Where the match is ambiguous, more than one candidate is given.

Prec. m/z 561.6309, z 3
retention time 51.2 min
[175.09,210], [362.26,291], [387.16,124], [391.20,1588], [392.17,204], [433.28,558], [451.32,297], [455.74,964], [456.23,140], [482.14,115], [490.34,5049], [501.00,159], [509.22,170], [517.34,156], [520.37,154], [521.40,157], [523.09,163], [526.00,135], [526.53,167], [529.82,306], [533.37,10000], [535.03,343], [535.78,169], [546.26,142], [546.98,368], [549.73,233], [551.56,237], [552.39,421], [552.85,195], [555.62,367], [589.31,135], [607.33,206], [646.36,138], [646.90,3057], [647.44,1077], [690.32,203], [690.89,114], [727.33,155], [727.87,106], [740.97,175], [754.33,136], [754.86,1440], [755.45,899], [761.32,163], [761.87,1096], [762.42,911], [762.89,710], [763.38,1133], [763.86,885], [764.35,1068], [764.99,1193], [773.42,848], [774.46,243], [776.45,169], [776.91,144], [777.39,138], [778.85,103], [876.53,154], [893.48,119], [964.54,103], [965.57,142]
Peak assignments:
y1	175.09
y3	391.20
b6²⁺	455.74
y9-H2O²⁺	529.82
b4	607.33
b11²⁺	690.32
b12²⁺	754.86
y7	773.42
y7+i	774.46
Top candidate: [+304.2071]-SGASFRPLGDSER, very strong
Modifications: a TMTpro tag on the N-terminus; Elemental formula: C65[13C]7H116N20[15N]2O24; Calculated mass: 1681.8708 Da; Matched intensity: 15%; Bond coverage: 5 of 12; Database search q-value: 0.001; From protein: Nudix hydrolase domain-containing protein (KY5_7331c, A0A291QKW1); Measured neutral mass: 1681.871 Da; Residues whose order the peaks leave open: S1-S4, F5-R6, P7-D10

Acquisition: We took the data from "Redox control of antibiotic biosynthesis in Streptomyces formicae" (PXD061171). In terms of species, the sample is from Streptomyces formicae. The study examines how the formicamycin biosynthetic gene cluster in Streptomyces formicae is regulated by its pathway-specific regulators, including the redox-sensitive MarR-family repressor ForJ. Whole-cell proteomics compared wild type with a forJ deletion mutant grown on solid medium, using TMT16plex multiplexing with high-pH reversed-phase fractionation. Recorded for this sample: material: whole-cell biomass; medium: SFM agar; time: 5 days growth. Proteins were subjected to digestion with trypsin. Tandem mass spectra were obtained on Orbitrap Eclipse by means of CID fragmentation. Fragment m/z values are accurate only to about 0.5.